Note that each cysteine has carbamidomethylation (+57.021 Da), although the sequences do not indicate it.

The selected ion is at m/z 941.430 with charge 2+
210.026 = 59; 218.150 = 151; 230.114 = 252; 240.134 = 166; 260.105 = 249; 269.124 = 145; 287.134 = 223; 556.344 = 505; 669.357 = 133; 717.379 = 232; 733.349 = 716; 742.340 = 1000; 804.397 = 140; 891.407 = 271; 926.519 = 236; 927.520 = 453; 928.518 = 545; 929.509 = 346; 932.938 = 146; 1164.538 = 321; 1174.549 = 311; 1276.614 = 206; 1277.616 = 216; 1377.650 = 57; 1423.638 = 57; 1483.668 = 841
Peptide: TQSAACVMTQAPGM[Oxidation]VDAK [0.90]
Modifications: oxidation on M14; Cleavages seen: 6 of 17; Protein match: Aspartate--tRNA(Asp/Asn) ligase (aspS, Q88NJ4); Residues: 558-575; Precursor neutral mass: 1880.845 Da
Fragment matches:
* 218.150 = y2
* 733.349 = y7
* 804.397 = y8
* 1164.538 = y11
* 1423.638 = y13
* 230.114 = b2
* 669.357 = y7-CH4SO
* 269.124 = internal QSA-H2O
* 287.134 = internal QSA

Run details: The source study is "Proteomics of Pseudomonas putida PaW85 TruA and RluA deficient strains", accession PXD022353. Taxonomy: Pseudomonas putida KT2440. Recorded for this sample: strain: PaW85 (KT2440 isogenic); material: whole cells; genotype: rluA deletion; medium: M9 glucose + casamino acids; time: mid-log phase. Peptides were produced with trypsin as the protease. Data were collected on LTQ Orbitrap XL.